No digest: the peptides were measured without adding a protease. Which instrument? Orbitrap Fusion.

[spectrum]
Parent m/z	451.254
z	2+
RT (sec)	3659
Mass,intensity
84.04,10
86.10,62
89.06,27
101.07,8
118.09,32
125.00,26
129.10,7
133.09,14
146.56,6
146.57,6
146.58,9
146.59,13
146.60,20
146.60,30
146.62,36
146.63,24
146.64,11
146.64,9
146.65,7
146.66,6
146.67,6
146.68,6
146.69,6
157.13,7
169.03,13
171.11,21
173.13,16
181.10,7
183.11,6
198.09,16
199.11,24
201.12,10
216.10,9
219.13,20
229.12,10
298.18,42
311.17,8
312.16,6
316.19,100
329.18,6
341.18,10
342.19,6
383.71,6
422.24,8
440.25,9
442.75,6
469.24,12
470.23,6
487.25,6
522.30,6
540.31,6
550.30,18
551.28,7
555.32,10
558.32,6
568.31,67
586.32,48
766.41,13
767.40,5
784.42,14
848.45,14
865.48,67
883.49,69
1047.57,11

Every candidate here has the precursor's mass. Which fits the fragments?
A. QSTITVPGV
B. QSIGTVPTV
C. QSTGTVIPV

B, namely QSIGTVPTV. Ion matches (b and y): 3 for A, 8 for B and 3 for C.

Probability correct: 99%
Peaks accounted for:
m/z 84.04: imm(Q-NH3)
m/z 86.10: imm(L/I)
m/z 101.07: a1
m/z 118.09: y1
m/z 171.11: IG internal
m/z 181.10: PT-H2O internal
m/z 198.09: b2-H2O
m/z 199.11: PT internal
m/z 201.12: y2-H2O
m/z 216.10: b2
m/z 219.13: y2
m/z 298.18: y3-H2O
m/z 311.17: b3-H2O
m/z 312.16: b3-NH3
m/z 316.19: y3
m/z 329.18: b3
m/z 469.24: b5-H2O
m/z 470.23: b5-NH3
m/z 487.25: b5
m/z 555.32: y6-H2O
m/z 558.32: a6
m/z 568.31: b6-H2O
m/z 586.32: b6
m/z 766.41: b8-H2O
m/z 784.42: b8